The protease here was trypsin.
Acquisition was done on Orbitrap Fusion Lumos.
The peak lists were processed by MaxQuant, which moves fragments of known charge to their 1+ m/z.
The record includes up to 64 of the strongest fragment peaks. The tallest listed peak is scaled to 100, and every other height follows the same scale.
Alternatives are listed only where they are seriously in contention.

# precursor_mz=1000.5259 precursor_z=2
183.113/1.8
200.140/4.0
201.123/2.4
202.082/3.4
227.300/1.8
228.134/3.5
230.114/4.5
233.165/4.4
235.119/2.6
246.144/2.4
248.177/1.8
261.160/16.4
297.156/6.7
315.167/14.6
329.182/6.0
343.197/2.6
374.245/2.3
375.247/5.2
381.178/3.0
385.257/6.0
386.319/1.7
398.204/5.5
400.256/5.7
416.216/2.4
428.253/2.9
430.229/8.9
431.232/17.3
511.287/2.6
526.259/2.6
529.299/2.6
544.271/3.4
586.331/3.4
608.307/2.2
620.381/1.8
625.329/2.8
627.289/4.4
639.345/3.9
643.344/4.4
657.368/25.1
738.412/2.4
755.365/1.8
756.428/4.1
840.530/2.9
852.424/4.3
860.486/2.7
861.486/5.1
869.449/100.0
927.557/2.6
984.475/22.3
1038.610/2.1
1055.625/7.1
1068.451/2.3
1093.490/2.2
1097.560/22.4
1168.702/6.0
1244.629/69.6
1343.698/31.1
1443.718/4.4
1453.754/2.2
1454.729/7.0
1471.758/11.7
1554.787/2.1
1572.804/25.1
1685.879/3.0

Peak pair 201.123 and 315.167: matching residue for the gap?
The gap amounts to 114.044; the matching residue is asparagine (N) at residue mass 114.043.

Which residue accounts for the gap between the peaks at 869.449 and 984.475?
The interval measures 115.026 and matches aspartate (D), residue mass 115.027.

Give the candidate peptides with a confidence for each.
ISNITQVFIDPDASNPIR
Confidence in the match: very high, 99%

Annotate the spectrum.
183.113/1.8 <b2-H2O>
200.140/4.0 <internal NI-CO>
201.123/2.4 <b2>
202.082/3.4 <internal SN>
227.300/1.8 <none>
228.134/3.5 <internal NI>
230.114/4.5 <internal TQ>
233.165/4.4 <internal FI-CO>
235.119/2.6 <none>
246.144/2.4 <none>
248.177/1.8 <none>
261.160/16.4 <internal FI>
297.156/6.7 <b3-H2O>
315.167/14.6 <b3>
329.182/6.0 <internal NIT>
343.197/2.6 <internal ITQ>
374.245/2.3 <none>
375.247/5.2 <none>
381.178/3.0 <none>
385.257/6.0 <y3>
386.319/1.7 <none>
398.204/5.5 <none>
400.256/5.7 <a4>
416.216/2.4 <internal SNIT>
428.253/2.9 <b4>
430.229/8.9 <none>
431.232/17.3 <none>
511.287/2.6 <b5-H2O>
526.259/2.6 <none>
529.299/2.6 <b5>
544.271/3.4 <none>
586.331/3.4 <y5>
608.307/2.2 <none>
620.381/1.8 <none>
625.329/2.8 <none>
627.289/4.4 <none>
639.345/3.9 <b6-H2O>
643.344/4.4 <none>
657.368/25.1 <none>
738.412/2.4 <b7-H2O>
755.365/1.8 <y7-NH3>
756.428/4.1 <b7>
840.530/2.9 <none>
852.424/4.3 <y8-NH3>
860.486/2.7 <none>
861.486/5.1 <none>
869.449/100.0 <y8>
927.557/2.6 <none>
984.475/22.3 <y9>
1038.610/2.1 <none>
1055.625/7.1 <none>
1068.451/2.3 <none>
1093.490/2.2 <none>
1097.560/22.4 <y10>
1168.702/6.0 <none>
1244.629/69.6 <y11>
1343.698/31.1 <b12>
1443.718/4.4 <none>
1453.754/2.2 <y13-H2O>
1454.729/7.0 <y13-NH3>
1471.758/11.7 <y13>
1554.787/2.1 <y14-H2O>
1572.804/25.1 <y14>
1685.879/3.0 <y15>

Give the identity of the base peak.
That peak, m/z 869.449, is y8: the last 8 residues (PDASNPIR), charge 1+.

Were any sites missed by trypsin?
Missed cleavages: none.

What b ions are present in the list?
b2, b3, b4, b5, b7 and b12.

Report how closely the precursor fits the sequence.
The theoretical m/z is 1000.5260, which gives an error of -0.1 ppm.